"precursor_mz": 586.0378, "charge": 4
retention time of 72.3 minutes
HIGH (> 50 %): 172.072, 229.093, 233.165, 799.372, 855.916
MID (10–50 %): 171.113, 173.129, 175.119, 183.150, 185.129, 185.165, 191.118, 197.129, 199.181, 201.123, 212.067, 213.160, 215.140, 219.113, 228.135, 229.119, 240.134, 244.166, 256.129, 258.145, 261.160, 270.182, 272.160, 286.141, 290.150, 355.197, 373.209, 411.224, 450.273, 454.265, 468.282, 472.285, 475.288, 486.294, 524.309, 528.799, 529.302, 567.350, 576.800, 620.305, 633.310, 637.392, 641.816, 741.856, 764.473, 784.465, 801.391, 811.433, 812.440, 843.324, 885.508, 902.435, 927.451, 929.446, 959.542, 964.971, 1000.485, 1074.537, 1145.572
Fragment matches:
812.440 y6
1074.537 y8
1145.572 y9
641.816 y10++
741.856 y12++
799.372 y13++
855.916 y14++
929.446 y15++
964.971 y16++
1000.485 y17++
172.072 b2
229.093 b3
258.145 y2-NH3
633.310 y10-NH3++
212.067 b3-NH3
228.135 int(GGI)
290.150 int(AAF)
Top hit: NGGIAAFIDAEHAFDRFYAQK
Confidence: high, 99%
Alternative assignments: nothing close
PTMs: none
Elemental formula: C107H153N29O31
Monoisotopic mass: 2340.1287 Da
Matched intensity: 37%
Cleavages seen: 12 of 20
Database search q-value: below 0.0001
Measured neutral mass: 2340.122 Da
Order taken from the database: N1-G2, A10-E11, F14-D15, R16-K21

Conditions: Organism(s): Maribacter sp. MAR_2009_72. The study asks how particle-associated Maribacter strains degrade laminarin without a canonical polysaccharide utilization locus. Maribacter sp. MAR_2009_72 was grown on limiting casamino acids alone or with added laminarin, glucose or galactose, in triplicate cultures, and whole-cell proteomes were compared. Experimental condition: strain: MAR_2009_72 (DSM 29384); material: cells; medium: HaHa_100V with 0.3 g/L casamino acids; treatment: galactose; dose: 2 g/L; time: harvest at OD600 0.25. Digestion protease: trypsin. Acquired on Q Exactive HF with HCD.